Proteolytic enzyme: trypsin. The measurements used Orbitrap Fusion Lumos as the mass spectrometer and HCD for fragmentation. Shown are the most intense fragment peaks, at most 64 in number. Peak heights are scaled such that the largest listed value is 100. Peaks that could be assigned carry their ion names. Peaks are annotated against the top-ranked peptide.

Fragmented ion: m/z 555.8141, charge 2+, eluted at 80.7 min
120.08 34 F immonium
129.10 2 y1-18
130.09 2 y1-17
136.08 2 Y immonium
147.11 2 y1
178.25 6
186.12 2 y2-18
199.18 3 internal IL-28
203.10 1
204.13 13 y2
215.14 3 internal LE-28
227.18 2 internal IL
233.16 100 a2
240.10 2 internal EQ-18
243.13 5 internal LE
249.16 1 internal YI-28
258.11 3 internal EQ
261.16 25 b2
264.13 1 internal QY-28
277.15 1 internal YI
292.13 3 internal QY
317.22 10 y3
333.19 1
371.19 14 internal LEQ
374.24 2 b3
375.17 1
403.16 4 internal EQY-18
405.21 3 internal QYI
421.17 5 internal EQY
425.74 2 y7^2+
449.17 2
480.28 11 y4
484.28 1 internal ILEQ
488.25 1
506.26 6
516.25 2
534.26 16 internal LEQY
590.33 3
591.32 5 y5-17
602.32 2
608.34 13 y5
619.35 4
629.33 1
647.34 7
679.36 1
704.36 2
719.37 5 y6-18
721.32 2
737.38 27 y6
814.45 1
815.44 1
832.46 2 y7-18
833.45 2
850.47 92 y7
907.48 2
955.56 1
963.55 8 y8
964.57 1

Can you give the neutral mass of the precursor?
The neutral mass is 1109.614 Da, from (m/z − 1.00728) × 2.

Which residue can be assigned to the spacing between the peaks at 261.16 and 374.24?
Observed 113.08, residue mass 113.08, matched to leucine or isoleucine (L/I).

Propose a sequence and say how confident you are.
{"FILEQYIGK": "secure"}

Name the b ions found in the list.
b2 and b3.

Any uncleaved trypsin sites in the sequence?
Zero.

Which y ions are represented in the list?
y1, y2, y3, y4, y5, y6, y7 and y8.

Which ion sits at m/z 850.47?
The peak at m/z 850.47 is assigned to y7, which represents the last 7 residues (LEQYIGK), charge 1+.